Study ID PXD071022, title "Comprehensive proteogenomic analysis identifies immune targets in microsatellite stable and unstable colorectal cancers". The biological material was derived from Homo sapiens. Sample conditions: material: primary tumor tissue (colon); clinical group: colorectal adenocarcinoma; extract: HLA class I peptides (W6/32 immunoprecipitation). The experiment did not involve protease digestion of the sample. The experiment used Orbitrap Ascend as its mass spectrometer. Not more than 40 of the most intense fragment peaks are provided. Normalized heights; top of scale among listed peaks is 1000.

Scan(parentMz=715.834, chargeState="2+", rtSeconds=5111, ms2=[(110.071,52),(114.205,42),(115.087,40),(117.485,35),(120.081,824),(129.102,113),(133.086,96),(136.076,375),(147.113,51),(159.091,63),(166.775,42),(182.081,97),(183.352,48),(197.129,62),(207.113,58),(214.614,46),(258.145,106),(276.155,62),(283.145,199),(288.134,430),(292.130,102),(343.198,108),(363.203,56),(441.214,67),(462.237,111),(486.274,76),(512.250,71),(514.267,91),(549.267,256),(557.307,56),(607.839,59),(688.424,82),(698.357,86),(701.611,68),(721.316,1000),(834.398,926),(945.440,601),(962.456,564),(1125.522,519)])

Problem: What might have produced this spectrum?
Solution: GTFYQIGDSWEK 0.99

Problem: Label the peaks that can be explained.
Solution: [(147.113, "y1 +K"), (276.155, "y2 +E"), (462.237, "y3 +W"), (549.267, "y4 +S"), (721.316, "y6 +GD"), (834.398, "y7 +I"), (962.456, "y8 +Q"), (1125.522, "y9 +Y"), (129.102, "y1-H2O"), (258.145, "y2-H2O"), (945.440, "y8-NH3"), (288.134, "b3-H2O"), (292.130, "YQ internal"), (120.081, "imm(F)"), (136.076, "imm(Y)"), (159.091, "imm(W)")]

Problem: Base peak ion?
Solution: The identity of the m/z 721.316 peak is y6: the last 6 residues (GDSWEK), charge 1+.

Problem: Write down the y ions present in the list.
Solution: y1, y2, y3, y4, y6, y7, y8 and y9.

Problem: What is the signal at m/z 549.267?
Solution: At m/z 549.267: y4, corresponding to the last 4 residues (SWEK), charge 1+.

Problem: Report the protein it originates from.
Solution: Fibronectin (FN1, P02751), residues 567 to 578.